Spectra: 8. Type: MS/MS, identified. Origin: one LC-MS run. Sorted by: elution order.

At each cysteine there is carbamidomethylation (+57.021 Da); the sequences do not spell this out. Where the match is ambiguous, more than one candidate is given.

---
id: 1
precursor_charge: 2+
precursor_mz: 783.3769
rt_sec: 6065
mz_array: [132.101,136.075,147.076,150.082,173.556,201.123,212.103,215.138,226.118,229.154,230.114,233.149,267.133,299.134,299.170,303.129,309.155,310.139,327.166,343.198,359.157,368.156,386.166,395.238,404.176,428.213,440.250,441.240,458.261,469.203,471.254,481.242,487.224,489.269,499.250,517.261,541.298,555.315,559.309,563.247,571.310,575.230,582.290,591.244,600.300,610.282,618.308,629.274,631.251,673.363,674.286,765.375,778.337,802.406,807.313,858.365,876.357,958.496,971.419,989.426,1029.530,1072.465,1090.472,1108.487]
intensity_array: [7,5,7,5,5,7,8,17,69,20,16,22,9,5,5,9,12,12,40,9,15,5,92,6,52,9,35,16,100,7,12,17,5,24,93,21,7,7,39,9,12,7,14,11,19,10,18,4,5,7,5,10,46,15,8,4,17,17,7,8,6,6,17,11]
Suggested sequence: MTTQETDSITPQTL
Match confidence: probable
Mods: none; Monoisotopic mass: 1564.7291 Da; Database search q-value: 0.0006; Stretches of unproven order: M1-E5, T6-D7, S8-I9, P11-Q12
Explained peaks:
- y1, 132.101
- y2-H2O, 215.138
- y2, 233.149
- int. TPQ-H2O, 309.155
- int. TPQ, 327.166
- y3-H2O, 343.198
- int. TQE, 359.157
- int. TPQT, 428.213
- y4-H2O, 440.250
- y4-NH3, 441.240
- y4, 458.261
- y5-H2O, 541.298
- y5, 559.309
- a5, 563.247
- b5, 591.244
- b6-H2O, 674.286
- b7, 807.313
- b9-H2O, 989.426
- b10-H2O, 1090.472
- b10, 1108.487

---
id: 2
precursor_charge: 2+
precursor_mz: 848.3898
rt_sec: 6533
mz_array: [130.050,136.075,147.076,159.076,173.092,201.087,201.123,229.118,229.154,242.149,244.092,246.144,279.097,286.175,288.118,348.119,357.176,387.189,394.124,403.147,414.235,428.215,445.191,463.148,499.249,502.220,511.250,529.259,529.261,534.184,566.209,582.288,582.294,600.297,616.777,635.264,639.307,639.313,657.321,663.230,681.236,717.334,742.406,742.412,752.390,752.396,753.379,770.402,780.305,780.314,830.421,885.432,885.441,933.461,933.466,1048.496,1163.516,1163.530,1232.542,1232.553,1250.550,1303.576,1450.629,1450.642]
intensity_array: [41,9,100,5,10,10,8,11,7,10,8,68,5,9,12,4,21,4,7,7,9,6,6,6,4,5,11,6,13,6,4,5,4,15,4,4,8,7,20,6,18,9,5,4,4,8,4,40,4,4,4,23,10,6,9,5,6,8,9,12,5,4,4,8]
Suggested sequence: TALQDAGIDYDSAEVQ
Match confidence: secure
Mods: none; Monoisotopic mass: 1694.7635 Da; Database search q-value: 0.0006; Stretches of unproven order: T1-A2, A13-E14
Explained peaks:
- y1-NH3, 130.050
- immonium Y, 136.075
- y1, 147.076
- int. SA, 159.076
- b2, 173.092
- int. AE, 201.087
- y2-NH3, 229.118
- int. LQ, 242.149
- int. QD, 244.092
- y2, 246.144
- int. DY, 279.097
- b3, 286.175
- int. SAE, 288.118
- y3-H2O, 357.176
- int. SAEV, 387.189
- int. DYD, 394.124
- int. DSAE, 403.147
- b4, 414.235
- y4-H2O, 428.215
- b5-H2O, 511.250
- b5, 529.261
- b6-H2O, 582.288
- b6, 600.297
- b7-H2O, 639.313
- b7, 657.321
- a8, 742.406
- b8-H2O, 752.396
- b8-NH3, 753.379
- b8, 770.402
- b9, 885.432
- b10, 1048.496
- b11, 1163.516
- b12-H2O, 1232.542
- b12, 1250.550
- b13-H2O, 1303.576
- b14, 1450.629

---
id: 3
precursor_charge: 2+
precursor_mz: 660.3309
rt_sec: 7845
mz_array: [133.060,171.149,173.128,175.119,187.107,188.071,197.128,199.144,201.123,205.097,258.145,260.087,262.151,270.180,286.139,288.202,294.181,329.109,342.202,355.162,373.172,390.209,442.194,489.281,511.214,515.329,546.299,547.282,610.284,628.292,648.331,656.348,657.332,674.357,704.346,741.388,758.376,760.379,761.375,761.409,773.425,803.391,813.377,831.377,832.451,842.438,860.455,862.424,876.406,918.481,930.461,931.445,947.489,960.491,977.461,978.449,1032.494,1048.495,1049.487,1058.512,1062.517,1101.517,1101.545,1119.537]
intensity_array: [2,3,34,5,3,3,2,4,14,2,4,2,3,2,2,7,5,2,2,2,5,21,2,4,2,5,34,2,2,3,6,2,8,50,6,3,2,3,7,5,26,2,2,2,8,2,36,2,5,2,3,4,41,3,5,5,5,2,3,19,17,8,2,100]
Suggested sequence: SLGDSSVQGVGASR
Match confidence: secure
Mods: none; Monoisotopic mass: 1318.6477 Da; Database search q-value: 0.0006; Stretches of unproven order: S1-L2, G11-A12
Explained peaks:
- a2, 173.128
- y1, 175.119
- int. SV, 187.107
- b2, 201.123
- b3, 258.145
- int. GDS, 260.087
- y2, 262.151
- int. LGD, 286.139
- b4-H2O, 355.162
- b4, 373.172
- y4, 390.209
- b5-H2O, 442.194
- y5, 489.281
- y6, 546.299
- b7-H2O, 628.292
- y7-H2O, 656.348
- y7-NH3, 657.332
- y7, 674.357
- y8, 773.425
- a9, 803.391
- b9-H2O, 813.377
- b9, 831.377
- y9, 860.455
- y10, 947.489
- b12, 1058.512
- y11, 1062.517
- y12-H2O, 1101.517
- y12, 1119.537

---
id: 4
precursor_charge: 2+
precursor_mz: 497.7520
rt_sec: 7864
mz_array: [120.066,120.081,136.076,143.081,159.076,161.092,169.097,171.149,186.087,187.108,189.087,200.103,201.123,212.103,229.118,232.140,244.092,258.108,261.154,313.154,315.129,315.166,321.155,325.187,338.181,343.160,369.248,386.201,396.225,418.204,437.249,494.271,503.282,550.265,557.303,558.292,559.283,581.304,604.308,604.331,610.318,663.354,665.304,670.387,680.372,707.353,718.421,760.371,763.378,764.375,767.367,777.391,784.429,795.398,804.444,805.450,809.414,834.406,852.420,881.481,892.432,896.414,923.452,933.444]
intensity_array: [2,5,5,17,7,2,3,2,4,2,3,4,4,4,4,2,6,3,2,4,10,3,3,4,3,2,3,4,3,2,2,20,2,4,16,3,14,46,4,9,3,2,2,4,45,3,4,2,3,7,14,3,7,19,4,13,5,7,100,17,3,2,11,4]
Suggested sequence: AAGDVSGVYR
Match confidence: secure
Mods: none; Monoisotopic mass: 993.4880 Da; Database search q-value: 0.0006; Stretches of unproven order: Y9-R10
Explained peaks:
- immonium Y, 136.076
- b2, 143.081
- int. VS-H2O, 169.097
- int. VS, 187.108
- b3, 200.103
- int. AGD, 244.092
- b4, 315.129
- y2-NH3, 321.155
- y2, 338.181
- int. AGDV, 343.160
- y8-NH3++, 418.204
- y3, 437.249
- y4, 494.271
- y5, 581.304
- y6, 680.372
- y7-H2O, 777.391
- y7, 795.398
- y8-H2O, 834.406
- y8, 852.420
- y9, 923.452

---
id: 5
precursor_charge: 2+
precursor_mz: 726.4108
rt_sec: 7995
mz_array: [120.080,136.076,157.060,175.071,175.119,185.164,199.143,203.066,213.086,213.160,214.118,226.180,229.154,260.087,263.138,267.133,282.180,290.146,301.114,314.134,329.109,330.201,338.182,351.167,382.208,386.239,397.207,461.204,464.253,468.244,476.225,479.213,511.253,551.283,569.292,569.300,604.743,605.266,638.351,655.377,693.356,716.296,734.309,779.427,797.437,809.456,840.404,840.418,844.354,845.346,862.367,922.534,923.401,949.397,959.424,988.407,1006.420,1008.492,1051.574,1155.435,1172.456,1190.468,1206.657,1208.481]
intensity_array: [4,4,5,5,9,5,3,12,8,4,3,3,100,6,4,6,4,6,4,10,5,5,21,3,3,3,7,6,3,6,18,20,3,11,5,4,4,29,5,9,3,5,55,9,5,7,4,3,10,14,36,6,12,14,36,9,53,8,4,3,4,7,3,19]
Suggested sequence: IVSLQNPGIEATPI
Match confidence: secure
Mods: none; Monoisotopic mass: 1450.8031 Da; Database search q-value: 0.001; Stretches of unproven order: I1-V2, S3-N6, P7-G8, P13-I14
Explained peaks:
- a2, 185.164
- b2, 213.160
- y2, 229.154
- b3-H2O, 282.180
- y3, 330.201
- int. NPGI, 382.208
- int. PGIE, 397.207
- int. PGIEA, 468.244
- int. PGIEAT, 569.292
- b6-NH3, 638.351
- b6, 655.377
- y8-H2O, 779.427
- y8, 797.437
- b8, 809.456
- b9, 922.534
- b10, 1051.574

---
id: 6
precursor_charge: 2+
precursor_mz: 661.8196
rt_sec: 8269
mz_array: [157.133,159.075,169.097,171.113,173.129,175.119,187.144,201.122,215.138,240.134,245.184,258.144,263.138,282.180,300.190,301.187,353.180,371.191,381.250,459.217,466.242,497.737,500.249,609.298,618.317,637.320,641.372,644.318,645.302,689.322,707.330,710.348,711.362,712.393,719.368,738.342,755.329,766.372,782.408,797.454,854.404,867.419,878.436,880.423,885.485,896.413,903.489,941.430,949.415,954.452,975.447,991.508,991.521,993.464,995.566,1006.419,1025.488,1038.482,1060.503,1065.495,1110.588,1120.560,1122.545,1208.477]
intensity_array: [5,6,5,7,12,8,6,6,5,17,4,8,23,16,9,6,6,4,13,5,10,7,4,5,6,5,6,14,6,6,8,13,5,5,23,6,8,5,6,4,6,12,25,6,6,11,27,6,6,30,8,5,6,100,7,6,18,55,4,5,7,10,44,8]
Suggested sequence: ASVAPGTTDEAFR isolated at M+1
Match confidence: probable
Mods: none; Monoisotopic mass: 1320.6310 Da; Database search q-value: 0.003; Stretches of unproven order: A1-S2, G6-T7, T8-F12
Explained peaks:
- b2, 159.075
- y1, 175.119
- b3-H2O, 240.134
- b3, 258.144
- y6, 738.342
- y8, 896.413
- y9-H2O, 975.447
- y9, 993.464

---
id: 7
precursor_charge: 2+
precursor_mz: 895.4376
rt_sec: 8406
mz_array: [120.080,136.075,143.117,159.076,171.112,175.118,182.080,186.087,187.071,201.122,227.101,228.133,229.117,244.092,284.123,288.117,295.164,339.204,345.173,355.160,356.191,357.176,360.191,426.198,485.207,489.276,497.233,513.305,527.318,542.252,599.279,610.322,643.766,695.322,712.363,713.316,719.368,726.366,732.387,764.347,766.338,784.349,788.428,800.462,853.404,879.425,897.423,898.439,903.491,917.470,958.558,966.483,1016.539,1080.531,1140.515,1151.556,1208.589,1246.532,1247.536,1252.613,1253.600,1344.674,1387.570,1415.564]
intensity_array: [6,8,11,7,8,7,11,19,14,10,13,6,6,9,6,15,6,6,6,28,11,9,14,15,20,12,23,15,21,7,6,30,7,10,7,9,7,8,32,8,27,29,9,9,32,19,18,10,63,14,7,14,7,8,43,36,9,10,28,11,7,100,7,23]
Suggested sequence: DATPEQAAINEINAGIY
Match confidence: secure
Mods: none; Monoisotopic mass: 1788.8530 Da; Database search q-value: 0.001; Stretches of unproven order: D1-A2, P4-A7, N10-E11, N13-G15
Explained peaks:
- immonium Y, 136.075
- a2, 159.076
- y1, 182.080
- b2, 187.071
- b3, 288.117
- y2, 295.164
- int. PEQ, 355.160
- int. INAG, 356.191
- int. INE, 357.176
- int. PEQA, 426.198
- int. PEQAA, 497.233
- int. PEQAAI, 610.322
- b7, 713.316
- b8-H2O, 766.338
- b8, 784.349
- b9-H2O, 879.425
- b9, 897.423
- b11, 1140.515
- b12, 1253.600

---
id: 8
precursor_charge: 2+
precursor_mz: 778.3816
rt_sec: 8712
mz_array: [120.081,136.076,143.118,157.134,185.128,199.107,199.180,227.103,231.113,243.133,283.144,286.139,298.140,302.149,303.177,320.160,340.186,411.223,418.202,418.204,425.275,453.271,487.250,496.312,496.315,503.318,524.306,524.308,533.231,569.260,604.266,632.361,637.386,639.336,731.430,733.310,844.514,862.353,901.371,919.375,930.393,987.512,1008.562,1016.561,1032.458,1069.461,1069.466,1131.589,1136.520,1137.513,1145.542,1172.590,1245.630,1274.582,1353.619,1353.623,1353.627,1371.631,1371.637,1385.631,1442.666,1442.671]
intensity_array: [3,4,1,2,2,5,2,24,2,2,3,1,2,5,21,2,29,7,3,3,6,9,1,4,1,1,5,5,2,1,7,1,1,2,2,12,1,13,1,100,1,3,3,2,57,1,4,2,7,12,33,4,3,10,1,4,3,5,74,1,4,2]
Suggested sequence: IAPELIGEEADDQR
Match confidence: secure
Mods: none; Monoisotopic mass: 1554.7526 Da; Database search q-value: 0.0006; Stretches of unproven order: Q13-R14
Explained peaks:
- a2, 157.134
- b2, 185.128
- int. PE-CO, 199.107
- int. PE, 227.103
- int. EL, 243.133
- int. APE, 298.140
- y2, 303.177
- int. PEL, 340.186
- b4, 411.223
- y3, 418.204
- int. PELI, 453.271
- a5, 496.312
- b5, 524.308
- y4, 533.231
- y5, 604.266
- b6, 637.386
- int. PELIGE, 639.336
- y6, 733.310
- y7, 862.353
- y8-H2O, 901.371
- y8, 919.375
- y9, 1032.458
- y10, 1145.542
- y11, 1274.582
- y12-H2O, 1353.627
- y12, 1371.637
- y13, 1442.671

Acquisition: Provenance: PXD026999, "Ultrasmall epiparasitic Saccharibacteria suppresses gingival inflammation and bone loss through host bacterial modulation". Taxonomy: Schaalia odontolytica. Recorded for this sample: material: cell wall; medium: brain heart infusion (BHI) broth; time: 24 h growth; extract: mutanolysin-released cell wall proteins. The sample was digested using trypsin. Acquired on Orbitrap Fusion.